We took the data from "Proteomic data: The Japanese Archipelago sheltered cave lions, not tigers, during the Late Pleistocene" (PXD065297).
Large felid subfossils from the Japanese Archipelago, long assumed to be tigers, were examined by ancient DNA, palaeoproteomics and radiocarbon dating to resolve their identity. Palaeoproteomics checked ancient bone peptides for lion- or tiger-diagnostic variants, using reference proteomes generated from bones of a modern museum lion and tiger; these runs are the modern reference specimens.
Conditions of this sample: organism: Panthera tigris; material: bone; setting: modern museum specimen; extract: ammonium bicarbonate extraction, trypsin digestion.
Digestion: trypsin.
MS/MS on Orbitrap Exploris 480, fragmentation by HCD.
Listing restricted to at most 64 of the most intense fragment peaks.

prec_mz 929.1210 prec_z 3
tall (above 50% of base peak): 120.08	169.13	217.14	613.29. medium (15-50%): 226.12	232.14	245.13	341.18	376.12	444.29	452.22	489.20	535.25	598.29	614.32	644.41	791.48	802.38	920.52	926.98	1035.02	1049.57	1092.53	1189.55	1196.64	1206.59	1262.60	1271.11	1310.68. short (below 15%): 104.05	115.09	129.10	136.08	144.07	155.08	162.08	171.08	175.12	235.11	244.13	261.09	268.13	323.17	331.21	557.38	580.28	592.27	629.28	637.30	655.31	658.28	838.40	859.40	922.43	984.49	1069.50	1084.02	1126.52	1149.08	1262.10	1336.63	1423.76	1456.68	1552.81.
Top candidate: IMEDLDTN[Deamidated]GDKELNFEEFSILVGR
Estimated probability: 99%
Next best: none
Modified residues: deamidation on N8
Chemical formula: C121H189N29O44S
Calculated mass: 2784.3164 Da
Cleavages seen: 21 of 23
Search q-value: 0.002
Measured neutral mass: 2784.341 Da
Interpreted peaks: y1 = 175.12 | y2 = 232.14 | y3 = 331.21 | y4 = 444.29 | y5 = 557.38 | y6 = 644.41 | y7 = 791.48 | y8 = 920.52 | y9 = 1049.57 | y10 = 1196.64 | y11 = 1310.68 | y12 = 1423.76 | y13 = 1552.81 | y16++ = 926.98 | y17++ = 984.49 | y18++ = 1035.02 | y19++ = 1092.53 | y20++ = 1149.08 | y21++ = 1206.59 | y22++ = 1271.11 | y23++ = 1336.63 | b2 = 245.13 | b4 = 489.20 | y19-NH3++ = 1084.02 | y22-H2O++ = 1262.10 | y22-NH3++ = 1262.60 | a2 = 217.14 | int FS = 235.11 | int DK = 244.13 | int ME = 261.09 | int MED = 376.12 | immonium M = 104.05 | immonium F = 120.08